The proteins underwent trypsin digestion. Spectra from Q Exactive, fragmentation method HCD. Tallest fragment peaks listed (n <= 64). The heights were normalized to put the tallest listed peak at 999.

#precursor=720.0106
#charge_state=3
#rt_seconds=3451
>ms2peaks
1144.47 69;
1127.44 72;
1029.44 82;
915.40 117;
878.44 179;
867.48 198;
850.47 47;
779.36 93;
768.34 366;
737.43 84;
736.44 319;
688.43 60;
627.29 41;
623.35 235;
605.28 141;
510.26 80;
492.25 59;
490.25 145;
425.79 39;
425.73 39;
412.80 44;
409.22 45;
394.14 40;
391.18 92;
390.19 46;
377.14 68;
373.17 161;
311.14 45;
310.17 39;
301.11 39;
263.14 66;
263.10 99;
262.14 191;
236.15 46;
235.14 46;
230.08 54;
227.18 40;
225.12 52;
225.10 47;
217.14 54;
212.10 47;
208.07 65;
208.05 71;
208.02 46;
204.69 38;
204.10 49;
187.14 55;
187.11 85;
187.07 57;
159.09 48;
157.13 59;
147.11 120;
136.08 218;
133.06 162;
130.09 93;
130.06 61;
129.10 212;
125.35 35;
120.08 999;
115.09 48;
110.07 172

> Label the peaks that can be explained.
110.07,imm. H
120.08,imm. F
129.10,y1-H2O
130.09,y1-NH3
136.08,imm. Y
147.11,y1
157.13,a2
225.10,int(SH)
230.08,int(DN)
262.14,y2
263.10,int(FD)
311.14,int(FY)
373.17,y3-H2O
377.14,int(FDN)
391.18,y3
409.22,b4
490.25,y4
492.25,b5-H2O
510.26,b5
605.28,y5
623.35,b6
736.44,b7
768.34,y6
867.48,b8
915.40,y7
1029.44,y8
1127.44,y9-NH3
1144.47,y9

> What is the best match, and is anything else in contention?
* ALSHTLLMFDNFYDVEDK	99%

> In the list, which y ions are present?
y1, y2, y3, y4, y5, y6, y7, y8 and y9.

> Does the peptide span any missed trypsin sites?
It has none.

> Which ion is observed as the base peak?
The signal at m/z 120.08 is annotated imm. F: the immonium ion of phenylalanine.

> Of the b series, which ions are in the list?
b4, b5, b6, b7 and b8.